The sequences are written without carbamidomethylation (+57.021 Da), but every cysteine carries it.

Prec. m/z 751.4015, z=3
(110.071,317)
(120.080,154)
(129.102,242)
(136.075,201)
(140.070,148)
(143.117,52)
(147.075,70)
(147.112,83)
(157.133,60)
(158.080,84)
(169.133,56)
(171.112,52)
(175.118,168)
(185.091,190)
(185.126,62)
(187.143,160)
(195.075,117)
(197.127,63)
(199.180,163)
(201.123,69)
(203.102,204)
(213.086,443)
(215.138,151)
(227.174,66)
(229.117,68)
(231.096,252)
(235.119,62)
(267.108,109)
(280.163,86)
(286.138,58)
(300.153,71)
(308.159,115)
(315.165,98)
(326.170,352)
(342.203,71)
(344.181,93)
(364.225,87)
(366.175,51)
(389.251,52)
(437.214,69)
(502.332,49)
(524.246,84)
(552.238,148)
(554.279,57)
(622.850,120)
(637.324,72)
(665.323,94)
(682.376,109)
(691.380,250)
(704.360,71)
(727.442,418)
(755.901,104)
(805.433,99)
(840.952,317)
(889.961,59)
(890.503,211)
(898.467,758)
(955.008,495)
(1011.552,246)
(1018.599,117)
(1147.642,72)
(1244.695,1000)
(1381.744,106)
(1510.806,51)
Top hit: ETLLDAVEHPEKYPQLTIR [near certain, 99%]
Formula: C101H162N26O32
Theoretical neutral mass: 2251.1848 Da
Precursor error: -1.0 ppm
Matched intensity: 80%
Observed mass: 2251.183 Da
Order not fixed by the main ion series: E1-T2, P14-Q15, T17-I18
Matched peaks: 1244.695 [y10], 898.467 [y15^2], 955.008 [y16^2], 213.086 [b2-H2O], 727.442 [y6], 326.170 [b3-H2O], 840.952 [y14^2], 110.071 [imm H], 231.096 [b2], 691.380 [y11^2], 1011.552 [y17^2], 890.503 [y7], 203.102 [a2], 136.075 [imm Y], 175.118 [y1], 199.180 [internal LL-CO], 187.143 [internal TL-CO], 215.138 [internal TL], 622.850 [y10^2], 1018.599 [y8], 267.108 [internal EH], 682.376 [y11-H2O^2], 1381.744 [y11], 755.901 [y12^2], 805.433 [y13^2], 344.181 [b3], 364.225 [y6^2], 1147.642 [y9], 300.153 [internal LDA], 342.203 [internal LLD], 201.123 [internal LD-CO], 437.214 [internal AVEH], 229.117 [internal LD], 227.174 [internal LL], 197.127 [internal TL-H2O], 235.119 [internal HP], 889.961 [y15-NH3^2], 286.138 [internal DAV], 554.279 [b5-H2O], 171.112 [internal AV], 143.117 [internal AV-CO], 389.251 [y3], 1510.806 [y12], 366.175 [internal VEH], 502.332 [y4]

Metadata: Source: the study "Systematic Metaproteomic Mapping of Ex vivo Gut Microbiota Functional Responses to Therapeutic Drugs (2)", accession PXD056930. Recorded for this sample: organism: human gut metagenome; material: feces (ex vivo cultured gut microbiota). enzyme=trypsin. Instrument = Orbitrap Exploris 480; fragmentation = HCD.